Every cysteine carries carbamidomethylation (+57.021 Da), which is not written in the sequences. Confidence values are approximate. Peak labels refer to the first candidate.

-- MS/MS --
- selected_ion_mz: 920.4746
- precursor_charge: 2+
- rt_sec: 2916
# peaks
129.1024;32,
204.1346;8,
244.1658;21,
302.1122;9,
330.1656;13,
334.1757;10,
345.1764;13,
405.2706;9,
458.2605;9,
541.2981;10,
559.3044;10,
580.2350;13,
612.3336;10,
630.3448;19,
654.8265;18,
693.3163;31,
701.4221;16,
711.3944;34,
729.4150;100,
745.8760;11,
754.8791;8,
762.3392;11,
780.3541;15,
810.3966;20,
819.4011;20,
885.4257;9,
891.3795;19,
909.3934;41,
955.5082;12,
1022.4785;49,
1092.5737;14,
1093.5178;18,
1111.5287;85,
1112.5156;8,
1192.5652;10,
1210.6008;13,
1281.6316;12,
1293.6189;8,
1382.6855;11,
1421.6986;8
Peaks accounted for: b7 (729.4150) | y10 (1111.5287) | b7-H2O (711.3944) | int. PEHSEL (693.3163) | b15^2 (819.4011) | b15-H2O^2 (810.3966) | b6 (630.3448) | y10-H2O (1093.5178) | b12^2 (654.8265) | a7 (701.4221) | b10 (1092.5737) | y11 (1210.6008) | int. PEHSE (580.2350) | b3 (345.1764) | int. TDL (330.1656) | y12 (1281.6316) | b9 (955.5082) | y13 (1382.6855) | b14-H2O^2 (745.8760) | b6-H2O (612.3336) | b5-H2O (541.2981) | b5 (559.3044) | y11-H2O (1192.5652) | y8 (885.4257) | b4 (458.2605) | b14^2 (754.8791)
Ranked matches:
  KTDLTAVPEHSELSELA | almost certain
Mods: none
Chemical formula: C79H130N20O30
Calculated mass: 1838.9262 Da
Precursor error: +4.6 ppm
Matched intensity: 68%
Cleavages seen: 10 of 16
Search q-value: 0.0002
From protein: glucokinase (SMACR_01265, A0A8S8ZXR2)
Protein positions: 716-732
Measured neutral mass: 1838.935 Da
Cleavage: one end was not made by the enzyme
Residues whose order the peaks leave open: K1-D3, P8-E9, S11-E12, L13-S14, L16-A17

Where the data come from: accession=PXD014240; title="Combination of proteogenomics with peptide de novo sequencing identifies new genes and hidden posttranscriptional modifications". The biological material was derived from Sordaria macrospora. Proteolysis was carried out with trypsin.